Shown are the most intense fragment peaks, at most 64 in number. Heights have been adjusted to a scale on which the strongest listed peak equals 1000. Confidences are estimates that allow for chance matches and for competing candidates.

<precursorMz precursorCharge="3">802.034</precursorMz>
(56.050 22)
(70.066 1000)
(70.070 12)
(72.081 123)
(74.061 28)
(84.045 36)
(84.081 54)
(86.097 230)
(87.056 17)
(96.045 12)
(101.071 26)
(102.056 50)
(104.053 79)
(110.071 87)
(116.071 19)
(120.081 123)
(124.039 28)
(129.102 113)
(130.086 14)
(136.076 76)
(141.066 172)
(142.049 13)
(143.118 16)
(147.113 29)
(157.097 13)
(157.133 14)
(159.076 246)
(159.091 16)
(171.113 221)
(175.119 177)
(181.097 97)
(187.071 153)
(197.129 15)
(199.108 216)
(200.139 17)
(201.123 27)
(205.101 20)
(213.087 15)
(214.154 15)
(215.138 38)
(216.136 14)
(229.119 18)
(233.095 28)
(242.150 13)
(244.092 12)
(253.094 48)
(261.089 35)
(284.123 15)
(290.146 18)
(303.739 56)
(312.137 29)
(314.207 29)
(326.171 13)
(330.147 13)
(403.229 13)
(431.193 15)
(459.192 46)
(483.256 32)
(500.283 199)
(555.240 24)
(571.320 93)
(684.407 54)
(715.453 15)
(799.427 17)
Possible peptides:
1. GEPTMELNDHGNYFDLAPLDR, probability 0.90
PTMs: none
Formula: C104H154N28O36S
Theoretical neutral mass: 2403.0801 Da
Matched intensity: 78%
Cleavages seen: 9 of 20
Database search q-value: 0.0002
Source protein: Glutamine synthetase (FTRO_0021440, A0A3F3GY18)
Location: 148-168
Precursor neutral mass: 2403.080 Da
Fragment annotation: 175.119 y1, 290.146 y2, 403.229 y3, 500.283 y4, 571.320 y5, 684.407 y6, 799.427 y7, 187.071 b2, 284.123 b3, 483.256 y4-NH3, 159.076 a2, 171.113 internal PT-CO, 181.097 internal PT-H2O, 199.108 internal PT, 201.123 internal DL-CO, 205.101 internal TM-CO, 229.119 internal DL, 233.095 internal TM, 253.094 internal DH, 261.089 internal ME, 312.137 internal PTM-H2O, 326.171 internal PLD, 330.147 internal PTM, 459.192 internal EPTM, 70.066 immonium P, 74.061 immonium T, 84.045 immonium E-H2O, 86.097 immonium L/I, 87.056 immonium N, 102.056 immonium E, 104.053 immonium M, 110.071 immonium H, 120.081 immonium F, 136.076 immonium Y

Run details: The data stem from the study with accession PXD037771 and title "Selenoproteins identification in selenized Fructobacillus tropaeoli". Sample source (organism): Fructobacillus tropaeoli. Sample conditions: strain: CRL 2034; material: cell-free extract; medium: MRSf; time: 24 h growth; extract: size-exclusion chromatography selenium peak fraction, trypsin digest. The digest was prepared with trypsin. Run on Q Exactive HF, fragmented with HCD.